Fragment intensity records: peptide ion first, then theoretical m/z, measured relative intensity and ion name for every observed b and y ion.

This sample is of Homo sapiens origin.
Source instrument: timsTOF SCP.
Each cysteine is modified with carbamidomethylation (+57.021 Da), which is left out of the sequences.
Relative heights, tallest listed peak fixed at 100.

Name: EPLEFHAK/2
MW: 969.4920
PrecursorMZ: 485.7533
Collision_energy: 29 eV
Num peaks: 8
340.187 47 b3
355.209 58 y3
469.229 53 b4
502.277 100 y4
631.320 84 y5
744.404 65 y6
824.394 45 b7
841.457 41 y7

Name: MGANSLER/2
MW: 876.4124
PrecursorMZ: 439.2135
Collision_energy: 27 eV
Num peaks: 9
260.106 27 b3
304.162 24 y2
374.149 17 b4
417.246 19 y3
504.278 28 y4
618.321 58 y5
689.358 34 y6
703.308 2 b7
746.379 100 y7

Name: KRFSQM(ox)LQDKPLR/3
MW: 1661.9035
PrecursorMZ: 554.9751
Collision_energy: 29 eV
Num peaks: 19
257.179 86 y4(2+)
385.256 58 y3
397.703 72 b6(2+)
435.264 90 y7(2+)
454.245 53 b7(2+)
513.351 70 y4
518.274 52 b8(2+)
519.304 39 b4
575.787 69 b9(2+)
616.327 37 y10(2+)
628.378 55 y5
639.835 64 b10(2+)
647.362 76 b5
744.903 55 b12(2+)
756.436 100 y6
794.398 28 b6
869.520 26 y7
907.482 34 b7
1150.567 42 b9

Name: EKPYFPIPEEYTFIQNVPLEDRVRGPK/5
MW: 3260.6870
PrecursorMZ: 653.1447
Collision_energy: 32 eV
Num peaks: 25
355.198 100 b3
381.695 72 b6(2+)
414.246 72 y7(2+)
438.237 14 b7(2+)
457.288 48 y4
518.261 54 b4
535.309 75 y9(2+)
551.284 57 b9(2+)
556.357 45 y5
583.836 68 y10(2+)
633.370 69 y11(2+)
665.329 70 b5
690.391 58 y12(2+)
712.458 64 y6
754.421 87 y13(2+)
762.382 48 b6
810.963 45 y14(2+)
827.485 28 y7
875.466 68 b7
884.497 56 y15(2+)
935.021 61 y16(2+)
1016.552 40 y17(2+)
1081.074 55 y18(2+)
1101.562 37 b9
1145.595 37 y19(2+)

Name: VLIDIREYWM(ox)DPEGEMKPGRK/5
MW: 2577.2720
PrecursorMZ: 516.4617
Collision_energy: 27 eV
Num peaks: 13
326.244 40 b3
423.237 87 y7(2+)
451.747 90 y8(2+)
457.288 62 y4
516.269 100 y9(2+)
554.355 62 b5
564.795 83 y10(2+)
585.383 53 y5
594.824 94 b9(2+)
622.309 80 y11(2+)
716.424 64 y6
774.382 43 b12(2+)
902.488 47 y8

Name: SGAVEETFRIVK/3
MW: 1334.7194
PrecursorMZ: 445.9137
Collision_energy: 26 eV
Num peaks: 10
315.166 57 b4
511.287 100 y8(2+)
560.822 66 y9(2+)
595.314 65 b11(2+)
596.340 48 y10(2+)
624.851 26 y11(2+)
662.435 44 y5
763.482 57 y6
892.525 52 y7
1021.568 55 y8

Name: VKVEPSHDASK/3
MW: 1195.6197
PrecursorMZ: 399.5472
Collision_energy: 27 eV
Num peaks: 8
279.138 88 y5(2+)
305.182 44 y3
371.180 74 y7(2+)
420.209 53 y4
485.235 24 y9(2+)
557.268 100 y5
644.300 25 y6
741.353 61 y7

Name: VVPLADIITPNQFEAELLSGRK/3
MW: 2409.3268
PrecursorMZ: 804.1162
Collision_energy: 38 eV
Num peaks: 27
296.197 43 b3
360.235 60 y3
401.743 44 y7(2+)
409.281 62 b4
437.261 53 y8(2+)
447.267 41 y4
480.318 75 b5
560.352 56 y5
575.317 78 y10(2+)
595.345 40 b6
639.346 62 y11(2+)
673.436 22 y6
708.429 35 b7
744.894 59 y13(2+)
795.418 61 y14(2+)
802.478 43 y7
821.513 13 b8
851.960 90 y15(2+)
873.515 37 y8
908.502 63 y16(2+)
922.561 48 b9
966.015 55 y17(2+)
1001.534 100 y18(2+)
1002.558 49 y9
1058.076 47 y19(2+)
1106.602 29 y20(2+)
1149.626 31 y10

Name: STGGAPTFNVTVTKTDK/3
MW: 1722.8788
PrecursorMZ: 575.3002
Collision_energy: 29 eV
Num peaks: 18
303.130 43 b4
363.187 60 y3
374.167 33 b5
491.282 36 y4
572.267 69 b7
592.330 99 y5
627.340 70 y11(2+)
675.867 100 y12(2+)
691.398 34 y6
711.385 70 y13(2+)
719.336 57 b8
739.896 48 y14(2+)
768.407 64 y15(2+)
789.394 33 b16(2+)
792.446 77 y7
891.515 31 y8
1005.557 69 y9
1152.626 41 y10

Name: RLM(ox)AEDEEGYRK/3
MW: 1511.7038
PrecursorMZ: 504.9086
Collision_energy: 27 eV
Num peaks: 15
262.153 79 y4(2+)
326.674 57 y5(2+)
417.228 59 b3
431.192 89 b7(2+)
448.709 62 y7(2+)
466.277 75 y3
488.265 63 b4
523.299 93 y4
524.224 100 b9(2+)
617.308 63 b5
652.341 59 y5
732.334 95 b6
781.384 65 y6
861.377 6 b7
896.411 58 y7